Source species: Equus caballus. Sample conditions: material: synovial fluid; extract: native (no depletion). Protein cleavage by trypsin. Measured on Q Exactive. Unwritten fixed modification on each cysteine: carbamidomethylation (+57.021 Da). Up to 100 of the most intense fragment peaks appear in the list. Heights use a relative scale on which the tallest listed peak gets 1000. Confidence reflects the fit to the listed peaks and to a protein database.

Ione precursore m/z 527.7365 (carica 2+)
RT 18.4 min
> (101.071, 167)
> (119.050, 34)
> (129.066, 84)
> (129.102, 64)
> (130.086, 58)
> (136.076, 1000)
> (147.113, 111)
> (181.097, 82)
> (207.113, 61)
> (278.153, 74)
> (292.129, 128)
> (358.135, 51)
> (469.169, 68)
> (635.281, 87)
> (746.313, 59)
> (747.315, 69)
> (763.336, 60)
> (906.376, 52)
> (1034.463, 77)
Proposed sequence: GAYQNNEMK
Confidence: almost certain
Elemental formula: C43H67N13O16S
Calculated monoisotopic mass: 1053.4549 Da
Bonds covered: 5 of 8
Protein's organism: Equus caballus
Residues the ladder does not order: G1-A2, N5-E7
Fragment annotation: 147.113 [y1], 278.153 [y2], 635.281 [y5], 763.336 [y6], 129.066 [b2], 292.129 [b3], 129.102 [y1-H2O], 130.086 [y1-NH3], 746.313 [y6-NH3], 101.071 [a2], 358.135 [internal NNE], 136.076 [immonium Y]